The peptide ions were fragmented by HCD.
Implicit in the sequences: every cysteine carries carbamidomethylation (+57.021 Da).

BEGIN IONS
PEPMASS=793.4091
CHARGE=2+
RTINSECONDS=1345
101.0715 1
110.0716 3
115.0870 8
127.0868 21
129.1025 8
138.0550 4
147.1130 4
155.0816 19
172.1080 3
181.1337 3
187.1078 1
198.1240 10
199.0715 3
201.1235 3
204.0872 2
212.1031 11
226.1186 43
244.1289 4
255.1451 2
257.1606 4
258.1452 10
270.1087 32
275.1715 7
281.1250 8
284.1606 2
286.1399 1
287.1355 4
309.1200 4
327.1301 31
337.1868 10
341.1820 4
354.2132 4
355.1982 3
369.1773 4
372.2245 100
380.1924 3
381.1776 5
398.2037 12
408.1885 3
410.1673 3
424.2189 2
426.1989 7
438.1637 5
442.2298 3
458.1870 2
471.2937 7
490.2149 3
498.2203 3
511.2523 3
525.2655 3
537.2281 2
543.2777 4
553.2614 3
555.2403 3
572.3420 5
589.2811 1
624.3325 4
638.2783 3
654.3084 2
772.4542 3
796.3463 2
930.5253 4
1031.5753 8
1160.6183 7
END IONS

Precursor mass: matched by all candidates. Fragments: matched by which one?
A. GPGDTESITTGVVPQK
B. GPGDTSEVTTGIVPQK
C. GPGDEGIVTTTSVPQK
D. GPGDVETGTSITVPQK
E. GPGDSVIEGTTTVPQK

Chosen: D (GPGDVETGTSITVPQK).

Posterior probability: 99%
Fragment ions: 101.0715: immonium Q | 127.0868: a2 | 129.1025: y1-H2O | 147.1130: y1 | 155.0816: b2 | 198.1240: int. PQ-CO | 201.1235: int. SI | 212.1031: b3 | 226.1186: int. PQ | 257.1606: y2-H2O | 258.1452: y2-NH3 | 270.1087: int. PGD | 275.1715: y2 | 309.1200: b4-H2O | 327.1301: b4 | 354.2132: y3-H2O | 355.1982: y3-NH3 | 369.1773: int. PGDV | 372.2245: y3 | 398.2037: a5 | 408.1885: b5-H2O | 426.1989: b5 | 471.2937: y4 | 498.2203: int. PGDVE | 537.2281: b6-H2O | 555.2403: b6 | 572.3420: y5 | 638.2783: b7-H2O | 772.4542: y7 | 796.3463: b9-H2O | 930.5253: y9 | 1031.5753: y10 | 1160.6183: y11